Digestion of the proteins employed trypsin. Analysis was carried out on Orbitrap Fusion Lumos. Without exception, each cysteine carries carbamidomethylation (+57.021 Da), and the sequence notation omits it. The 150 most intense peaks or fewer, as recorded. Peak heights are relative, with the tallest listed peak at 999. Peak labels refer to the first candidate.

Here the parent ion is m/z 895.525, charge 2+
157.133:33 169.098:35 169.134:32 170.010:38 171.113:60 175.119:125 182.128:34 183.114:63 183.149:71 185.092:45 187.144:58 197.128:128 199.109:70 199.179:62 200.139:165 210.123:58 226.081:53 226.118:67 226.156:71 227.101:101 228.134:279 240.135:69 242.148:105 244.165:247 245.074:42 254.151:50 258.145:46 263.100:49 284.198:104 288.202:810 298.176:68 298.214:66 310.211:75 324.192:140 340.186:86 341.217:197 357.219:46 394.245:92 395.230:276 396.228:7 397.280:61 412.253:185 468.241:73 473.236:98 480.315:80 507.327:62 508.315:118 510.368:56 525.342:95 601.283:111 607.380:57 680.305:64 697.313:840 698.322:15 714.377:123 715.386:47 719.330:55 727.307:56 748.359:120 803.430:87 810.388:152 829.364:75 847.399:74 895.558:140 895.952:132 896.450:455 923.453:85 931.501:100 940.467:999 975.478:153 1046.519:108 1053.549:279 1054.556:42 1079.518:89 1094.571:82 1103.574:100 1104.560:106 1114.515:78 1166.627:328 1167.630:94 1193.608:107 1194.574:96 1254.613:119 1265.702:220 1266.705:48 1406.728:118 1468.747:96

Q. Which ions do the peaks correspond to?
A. 244.165 y2 +PK | 473.236 y4 +ND | 601.283 y5 +Q | 714.377 y6 +L | 940.467 y8 +PE | 1053.549 y9 +L | 1166.627 y10 +L | 1265.702 y11 +V | 228.134 b2 +QV | 341.217 b3 +L | 412.253 b4 +A | 525.342 b5 +L | 226.156 y2-H2O | 923.453 y8-NH3 | 210.123 b2-H2O | 324.192 b3-NH3 | 394.245 b4-H2O | 395.230 b4-NH3 | 507.327 b5-H2O | 508.315 b5-NH3 | 607.380 b6-NH3 | 200.139 a2 | 199.109 int PE-CO | 227.101 int PE | 242.148 int LQ | 284.198 int VLA | 340.186 int LPE | 397.280 int VLAL | 468.241 int PELQ | 697.313 int PELQND | 698.322 int PELQND isotope | 715.386 y6 isotope | 1054.556 y9 isotope | 1167.630 y10 isotope | 1266.705 y11 isotope

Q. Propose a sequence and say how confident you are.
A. QVLALVLLPELQNDPK
Match confidence: confident, 99%
Alternatives: -

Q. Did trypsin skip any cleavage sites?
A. There are none.